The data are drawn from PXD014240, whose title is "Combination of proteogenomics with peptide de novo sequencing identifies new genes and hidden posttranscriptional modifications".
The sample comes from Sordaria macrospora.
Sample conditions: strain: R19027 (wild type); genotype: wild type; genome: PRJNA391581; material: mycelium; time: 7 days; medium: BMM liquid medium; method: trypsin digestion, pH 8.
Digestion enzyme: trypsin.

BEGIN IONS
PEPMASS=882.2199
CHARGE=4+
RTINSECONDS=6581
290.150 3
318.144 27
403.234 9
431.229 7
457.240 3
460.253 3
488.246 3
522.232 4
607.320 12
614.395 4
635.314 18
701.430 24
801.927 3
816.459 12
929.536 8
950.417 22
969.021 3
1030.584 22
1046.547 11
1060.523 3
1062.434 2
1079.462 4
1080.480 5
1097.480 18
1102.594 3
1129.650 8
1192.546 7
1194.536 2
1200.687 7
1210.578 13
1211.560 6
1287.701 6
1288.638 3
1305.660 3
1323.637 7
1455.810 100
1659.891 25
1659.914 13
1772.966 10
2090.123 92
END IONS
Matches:
* TQGGLTYNDFLLLPGYIGFPASAVTLDSPITKR (confidence 99%)
Mods: none
Intensity explained: 80%
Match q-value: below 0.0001
Taxon: Sordaria macrospora
Neutral mass: 3524.850 Da
Order taken from the database: T1-L5, T6-D9, P14-Y16, G18-F19, P20-S22, P29-R33
Fragment ions: y5 = 614.395; y6 = 701.430; y7 = 816.459; y8 = 929.536; y9 = 1030.584; y10 = 1129.650; y11 = 1200.687; y14 = 1455.810; y16 = 1659.914; y17 = 1772.966; y20 = 2090.123; b5 = 457.240; b9 = 950.417; b10 = 1097.480; b11 = 1210.578; b12 = 1323.637; b10-18 = 1079.462; b11-18 = 1192.546; b12-18 = 1305.660; int(PGY) = 318.144; int(LPGY) = 431.229; int(PGYIG) = 488.246; int(PGYIGF) = 635.314